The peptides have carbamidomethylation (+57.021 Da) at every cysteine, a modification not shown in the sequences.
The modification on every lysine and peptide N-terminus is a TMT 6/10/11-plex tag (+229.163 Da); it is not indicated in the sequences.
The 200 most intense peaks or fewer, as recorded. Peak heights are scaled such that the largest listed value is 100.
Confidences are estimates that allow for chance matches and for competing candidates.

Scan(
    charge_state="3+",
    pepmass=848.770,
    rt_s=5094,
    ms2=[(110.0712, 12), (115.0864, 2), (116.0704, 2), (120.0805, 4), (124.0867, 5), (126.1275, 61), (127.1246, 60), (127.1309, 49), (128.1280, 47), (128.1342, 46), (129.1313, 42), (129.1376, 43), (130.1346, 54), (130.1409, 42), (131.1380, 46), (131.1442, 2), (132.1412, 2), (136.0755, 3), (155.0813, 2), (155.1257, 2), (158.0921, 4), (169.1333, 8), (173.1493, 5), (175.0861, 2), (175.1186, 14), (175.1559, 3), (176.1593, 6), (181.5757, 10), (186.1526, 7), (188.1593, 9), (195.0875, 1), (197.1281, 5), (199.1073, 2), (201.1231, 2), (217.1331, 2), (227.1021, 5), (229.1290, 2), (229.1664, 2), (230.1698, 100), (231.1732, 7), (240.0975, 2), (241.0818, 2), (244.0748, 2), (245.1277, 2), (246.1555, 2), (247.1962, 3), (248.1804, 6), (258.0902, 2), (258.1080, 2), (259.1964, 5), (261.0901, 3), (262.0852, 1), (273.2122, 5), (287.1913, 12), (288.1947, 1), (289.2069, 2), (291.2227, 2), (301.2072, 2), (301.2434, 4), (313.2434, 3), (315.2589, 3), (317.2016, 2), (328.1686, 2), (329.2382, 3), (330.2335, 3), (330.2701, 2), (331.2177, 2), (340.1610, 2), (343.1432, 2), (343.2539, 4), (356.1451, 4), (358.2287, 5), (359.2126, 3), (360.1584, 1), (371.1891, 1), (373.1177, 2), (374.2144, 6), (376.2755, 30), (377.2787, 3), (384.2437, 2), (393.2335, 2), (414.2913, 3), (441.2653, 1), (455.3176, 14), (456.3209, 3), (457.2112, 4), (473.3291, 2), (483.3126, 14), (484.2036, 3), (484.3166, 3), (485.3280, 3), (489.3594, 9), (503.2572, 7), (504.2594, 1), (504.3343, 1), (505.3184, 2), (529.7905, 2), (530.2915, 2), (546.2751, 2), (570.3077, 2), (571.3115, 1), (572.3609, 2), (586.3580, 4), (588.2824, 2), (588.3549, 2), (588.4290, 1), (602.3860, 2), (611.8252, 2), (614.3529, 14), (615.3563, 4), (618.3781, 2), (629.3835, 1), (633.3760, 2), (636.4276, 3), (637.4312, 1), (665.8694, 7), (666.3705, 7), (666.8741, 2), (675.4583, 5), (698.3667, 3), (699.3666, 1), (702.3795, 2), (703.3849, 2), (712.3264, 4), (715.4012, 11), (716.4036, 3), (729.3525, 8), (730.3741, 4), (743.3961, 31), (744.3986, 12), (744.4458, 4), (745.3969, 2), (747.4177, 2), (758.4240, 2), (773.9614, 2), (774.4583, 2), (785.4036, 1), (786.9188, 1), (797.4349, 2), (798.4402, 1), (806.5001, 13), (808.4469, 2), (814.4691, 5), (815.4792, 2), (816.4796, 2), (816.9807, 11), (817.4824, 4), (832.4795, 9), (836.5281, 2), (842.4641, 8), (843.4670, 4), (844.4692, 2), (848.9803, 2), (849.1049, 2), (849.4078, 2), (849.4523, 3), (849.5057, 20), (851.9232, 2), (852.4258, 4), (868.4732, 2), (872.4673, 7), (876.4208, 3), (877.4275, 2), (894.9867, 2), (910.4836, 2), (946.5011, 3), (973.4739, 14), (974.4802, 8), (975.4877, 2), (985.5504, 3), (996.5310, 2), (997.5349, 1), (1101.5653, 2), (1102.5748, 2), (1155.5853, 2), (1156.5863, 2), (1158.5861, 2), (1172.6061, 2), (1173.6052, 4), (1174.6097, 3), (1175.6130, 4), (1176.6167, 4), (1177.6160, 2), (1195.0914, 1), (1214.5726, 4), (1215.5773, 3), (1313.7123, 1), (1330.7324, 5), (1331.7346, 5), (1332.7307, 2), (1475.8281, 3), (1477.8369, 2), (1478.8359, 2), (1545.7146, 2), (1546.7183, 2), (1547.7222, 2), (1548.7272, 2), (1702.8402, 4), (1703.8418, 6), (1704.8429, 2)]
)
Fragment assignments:
immonium F: 120.0805
reporter ion: 126.1275
reporter ion: 127.1246
reporter ion: 127.1309
reporter ion: 128.1280
reporter ion: 128.1342
reporter ion: 129.1313
reporter ion: 129.1376
reporter ion: 130.1346
reporter ion: 130.1409
reporter ion: 131.1380
reporter ion: 131.1442
reporter ion isotope: 132.1412
y1-17: 158.0921
y1: 175.1186
y2-17: 229.1290
tag ion: 230.1698
tag ion isotope: 231.1732
y2: 246.1555
a1: 259.1964
b1: 287.1913
b1 isotope: 288.1947
internal-PVM: 328.1686
internal-PEE: 356.1451
internal-VME: 360.1584
internal-PCD: 373.1177
y3: 374.2144
b2: 384.2437
a3: 455.3176
a3 isotope: 456.3209
internal-PVME: 457.2112
b3: 483.3126
internal-PEEQ: 484.2036
b3 isotope: 484.3166
y4: 503.2572
y4 isotope: 504.2594
a4: 586.3580
internal-KPF: 602.3860
b4: 614.3529
b4 isotope: 615.3563
y9^2: 665.8694
y9^2 isotope: 666.3705
y9^2 2nd isotope: 666.8741
y6-17: 712.3264
a5: 715.4012
a5 isotope: 716.4036
y6: 729.3525
internal-PCDK: 730.3741
b5: 743.3961
b5 isotope: 744.3986
b5 2nd isotope: 745.3969
a6: 814.4691
a6 isotope: 815.4792
a6 2nd isotope: 816.4796
b6: 842.4641
b6 isotope: 843.4670
b6 2nd isotope: 844.4692
y12^2: 851.9232
y12^2 isotope: 852.4258
y7: 876.4208
y7 isotope: 877.4275
y8: 973.4739
y8 isotope: 974.4802
y8 2nd isotope: 975.4877
b9: 1214.5726
b9 isotope: 1215.5773
y9-17: 1313.7123
y9: 1330.7324
y9 isotope: 1331.7346
y9 2nd isotope: 1332.7307
y12: 1702.8402
y12 isotope: 1703.8418
y12 2nd isotope: 1704.8429
Proposed peptide: GPVMEVPCDKPFPEEQAR
Assignment confidence: secure, 99%
Lower-ranked matches: n/a
Modifications: only the fixed ones
Elemental formula: C106[13C]8H180N26[15N]2O33S2
Monoisotopic mass: 2543.2918 Da
Bond coverage: 14 of 17
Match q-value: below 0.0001

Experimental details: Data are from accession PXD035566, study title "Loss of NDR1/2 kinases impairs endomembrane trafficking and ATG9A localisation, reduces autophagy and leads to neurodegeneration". Species of origin: Mus musculus. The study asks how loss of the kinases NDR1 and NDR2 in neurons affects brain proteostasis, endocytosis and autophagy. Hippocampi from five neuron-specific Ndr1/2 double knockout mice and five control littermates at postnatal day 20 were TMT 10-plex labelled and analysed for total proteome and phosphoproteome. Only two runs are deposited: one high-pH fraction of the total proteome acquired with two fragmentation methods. The peptides come from proteins digested with trypsin. Instrument: Orbitrap Eclipse, HCD.